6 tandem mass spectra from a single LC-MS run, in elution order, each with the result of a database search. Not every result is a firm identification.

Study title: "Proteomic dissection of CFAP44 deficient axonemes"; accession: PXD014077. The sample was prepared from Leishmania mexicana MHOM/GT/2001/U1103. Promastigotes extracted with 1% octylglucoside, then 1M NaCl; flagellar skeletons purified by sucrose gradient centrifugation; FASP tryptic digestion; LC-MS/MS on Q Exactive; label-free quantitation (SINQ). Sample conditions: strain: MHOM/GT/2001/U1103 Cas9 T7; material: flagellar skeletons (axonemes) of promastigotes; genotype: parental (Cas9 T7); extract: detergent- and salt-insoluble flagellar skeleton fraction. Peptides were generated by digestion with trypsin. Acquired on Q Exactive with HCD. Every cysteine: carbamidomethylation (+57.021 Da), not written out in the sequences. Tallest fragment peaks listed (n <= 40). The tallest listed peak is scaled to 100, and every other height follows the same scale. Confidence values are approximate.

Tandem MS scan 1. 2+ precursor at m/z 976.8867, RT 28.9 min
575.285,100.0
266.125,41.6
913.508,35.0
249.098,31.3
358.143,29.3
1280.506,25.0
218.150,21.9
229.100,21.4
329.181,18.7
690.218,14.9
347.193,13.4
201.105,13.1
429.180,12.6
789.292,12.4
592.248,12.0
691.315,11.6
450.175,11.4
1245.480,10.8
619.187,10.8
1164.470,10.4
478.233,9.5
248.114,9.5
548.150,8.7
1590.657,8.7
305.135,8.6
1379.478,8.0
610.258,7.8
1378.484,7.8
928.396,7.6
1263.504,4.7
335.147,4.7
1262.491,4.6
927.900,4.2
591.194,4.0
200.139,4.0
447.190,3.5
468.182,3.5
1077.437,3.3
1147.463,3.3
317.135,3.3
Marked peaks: 575.285 (y5); 266.125 (b2); 249.098 (b2-NH3); 358.143 (internal PME); 1280.506 (b12-H3PO4); 218.150 (y2); 229.100 (internal PM); 329.181 (y3-H2O); 690.218 (b6); 347.193 (y3); 201.105 (internal PM-CO); 429.180 (internal PMEA); 789.292 (b7); 592.248 (b6-H3PO4); 691.315 (b7-H3PO4); 450.175 (b4-H3PO4); 619.187 (b5); 1164.470 (y10); 478.233 (y4); 248.114 (b2-H2O); 548.150 (b4); 1379.478 (b12 iso1); 1378.484 (b12); 928.396 (parent-H3PO4++ iso1); 335.147 (b3-H3PO4); 927.900 (parent-H3PO4++); 591.194 (a5); 200.139 (y2-H2O); 1077.437 (y9)
Match: HQS[+79.9663]DAAVSEEEDPMEAK (98%)
Modifications: phosphorylation on S3
Calculated mass: 1951.7507 Da
Cleavages seen: 10 of 16
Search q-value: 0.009
Protein match: Uncharacterized protein (LMXM_32_2440, E9B483)
Observed mass: 1951.759 Da

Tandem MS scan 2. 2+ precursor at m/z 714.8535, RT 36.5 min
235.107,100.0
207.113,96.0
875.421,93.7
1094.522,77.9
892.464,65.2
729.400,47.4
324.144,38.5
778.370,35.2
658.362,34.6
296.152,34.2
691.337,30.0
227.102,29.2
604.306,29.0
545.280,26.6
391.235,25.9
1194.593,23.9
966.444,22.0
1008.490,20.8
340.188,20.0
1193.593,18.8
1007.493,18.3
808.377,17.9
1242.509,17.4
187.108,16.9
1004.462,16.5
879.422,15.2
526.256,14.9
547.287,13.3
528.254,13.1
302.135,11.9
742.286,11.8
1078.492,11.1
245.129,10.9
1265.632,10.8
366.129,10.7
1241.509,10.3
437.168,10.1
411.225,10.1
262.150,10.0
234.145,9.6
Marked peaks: 235.107 (b2); 207.113 (a2); 1094.522 (y9); 892.464 (y7); 729.400 (y6); 658.362 (y5); 545.280 (y4); 1194.593 (y10 iso1); 1008.490 (y8 iso1); 1193.593 (y10); 1007.493 (y8); 187.108 (internal VS); 528.254 (y4-NH3); 302.135 (internal VSD); 366.129 (internal SDY); 437.168 (internal SDYA)
Match: YAVSDYALNQQR at M+1 (99%)
Modifications: none
Calculated mass: 1426.6841 Da
Cleavages seen: 7 of 11
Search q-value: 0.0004
Protein match: Uncharacterized protein (LMXM_08_29_1000, E9ALX2)
Observed mass: 1427.692 Da (M+1 peak)

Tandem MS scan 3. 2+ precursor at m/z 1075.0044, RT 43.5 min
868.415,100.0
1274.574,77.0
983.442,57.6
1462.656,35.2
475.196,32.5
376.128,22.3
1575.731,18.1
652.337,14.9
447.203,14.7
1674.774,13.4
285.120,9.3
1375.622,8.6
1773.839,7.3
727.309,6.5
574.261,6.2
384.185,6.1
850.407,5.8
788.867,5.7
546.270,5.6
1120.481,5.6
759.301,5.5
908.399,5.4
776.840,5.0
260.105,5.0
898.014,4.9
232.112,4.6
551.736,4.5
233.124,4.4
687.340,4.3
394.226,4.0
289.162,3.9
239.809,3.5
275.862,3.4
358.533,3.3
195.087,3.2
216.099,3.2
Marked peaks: 868.415 (y8); 1274.574 (y12); 983.442 (y9); 1462.656 (y14); 475.196 (b5); 376.128 (b4); 1575.731 (y15); 652.337 (y6); 447.203 (a5); 1375.622 (y13); 574.261 (b6); 850.407 (y8-H2O); 546.270 (a6); 1120.481 (y10); 260.105 (internal CV); 232.112 (internal CV-CO); 687.340 (b7); 289.162 (y3); 195.087 (internal GH); 216.099 (b3)
Match: SGACVVLSTPGHN[+0.9840]SESYLGGR (99%)
Modifications: deamidation on N13
Calculated mass: 2147.9906 Da
Cleavages seen: 12 of 20
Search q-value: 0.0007
Observed mass: 2147.994 Da

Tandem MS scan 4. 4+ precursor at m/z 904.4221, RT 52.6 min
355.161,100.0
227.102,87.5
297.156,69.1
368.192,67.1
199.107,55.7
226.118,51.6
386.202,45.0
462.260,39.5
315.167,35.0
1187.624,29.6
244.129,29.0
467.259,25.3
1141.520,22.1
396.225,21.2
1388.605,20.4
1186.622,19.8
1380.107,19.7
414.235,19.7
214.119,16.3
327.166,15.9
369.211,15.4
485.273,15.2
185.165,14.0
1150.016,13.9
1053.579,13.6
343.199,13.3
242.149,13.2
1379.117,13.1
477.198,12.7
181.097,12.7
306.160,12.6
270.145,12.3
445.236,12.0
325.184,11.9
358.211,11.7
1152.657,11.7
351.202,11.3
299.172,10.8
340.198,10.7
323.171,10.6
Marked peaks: 355.161 (internal PEQ); 297.156 (b4-H2O); 368.192 (b5-H2O); 226.118 (internal AAT-H2O); 386.202 (b5); 462.260 (y3); 315.167 (b4); 244.129 (internal AAT); 467.259 (b6-H2O); 1141.520 (y19-NH3++); 214.119 (b3); 327.166 (internal QPT); 369.211 (internal TAVP); 485.273 (b6); 1150.016 (y19++); 343.199 (internal ATAV); 1379.117 (y23-NH3++); 445.236 (y3-NH3); 358.211 (a5)
Match: AAATAVPEQPTYNSSAAMWMTTNQDRELDMRR at M+2 (50%); or AAATAVPEQPTYN[+0.9840]SSAAMWMTTNQDRELDMRR at M+1 (10%)
The extra dalton could be deamidation or an isotope peak.
Observed mass: 3613.659 Da (M+2 peak)

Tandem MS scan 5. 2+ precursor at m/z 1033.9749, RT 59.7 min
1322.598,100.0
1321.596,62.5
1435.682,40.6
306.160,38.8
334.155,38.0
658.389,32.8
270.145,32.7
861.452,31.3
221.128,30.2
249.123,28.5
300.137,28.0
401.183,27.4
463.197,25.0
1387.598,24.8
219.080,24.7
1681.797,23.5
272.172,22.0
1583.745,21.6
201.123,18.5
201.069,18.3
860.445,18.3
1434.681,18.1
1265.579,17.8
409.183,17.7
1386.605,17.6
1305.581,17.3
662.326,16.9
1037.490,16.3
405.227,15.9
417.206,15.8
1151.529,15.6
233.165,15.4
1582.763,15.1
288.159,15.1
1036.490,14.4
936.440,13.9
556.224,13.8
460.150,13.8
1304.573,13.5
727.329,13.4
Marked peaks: 1322.598 (b12-NH3 iso1); 1321.596 (b12-NH3); 1435.682 (y12-CH4SO iso1); 300.137 (b3-H2O); 401.183 (b4-H2O); 219.080 (b2); 201.069 (b2-H2O); 1434.681 (y12-CH4SO); 662.326 (y5-CH4SO); 1037.490 (y8-CH4SO iso1); 405.227 (y3-CH4SO); 1036.490 (y8-CH4SO)
Match: MSVTFIGNNTCIQEM[+15.9949]FR at M+3 (30%)
Observed mass: 2065.935 Da (M+3 peak)

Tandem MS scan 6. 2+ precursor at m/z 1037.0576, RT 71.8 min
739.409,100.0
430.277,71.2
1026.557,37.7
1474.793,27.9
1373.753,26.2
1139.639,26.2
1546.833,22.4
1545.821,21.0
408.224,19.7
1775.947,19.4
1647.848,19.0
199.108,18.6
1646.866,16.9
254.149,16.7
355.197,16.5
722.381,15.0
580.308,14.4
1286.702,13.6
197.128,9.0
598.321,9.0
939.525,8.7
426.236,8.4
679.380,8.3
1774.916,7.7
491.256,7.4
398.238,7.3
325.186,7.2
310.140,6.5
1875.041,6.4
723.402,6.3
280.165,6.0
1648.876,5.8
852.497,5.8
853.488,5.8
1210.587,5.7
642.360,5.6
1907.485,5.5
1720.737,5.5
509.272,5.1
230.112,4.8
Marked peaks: 739.409 (y7); 430.277 (y4); 1026.557 (y10); 1474.793 (y14); 1373.753 (y13); 1139.639 (y11); 1546.833 (y15 iso1); 1545.821 (y15); 408.224 (b5-H2O); 199.108 (b2); 1646.866 (y16); 254.149 (internal PVG); 355.197 (b4); 722.381 (y7-NH3); 580.308 (b7-H2O); 1286.702 (y12); 197.128 (internal PV); 598.321 (b7); 939.525 (y9); 426.236 (b5); 1774.916 (y18); 398.238 (a5); 325.186 (internal PVGA); 310.140 (internal PPD); 280.165 (b3-H2O); 852.497 (y8); 642.360 (y6); 509.272 (b6-H2O); 230.112 (internal GAT)
Match: TPVGATATSFLSSLPPDLAAR at M+1 (99%)
Modifications: none
Calculated mass: 2071.0950 Da
Cleavages seen: 15 of 20
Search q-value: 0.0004
Protein match: Adenylate kinase (LMXM_23_1690, E9AWG6)
Observed mass: 2072.101 Da (M+1 peak)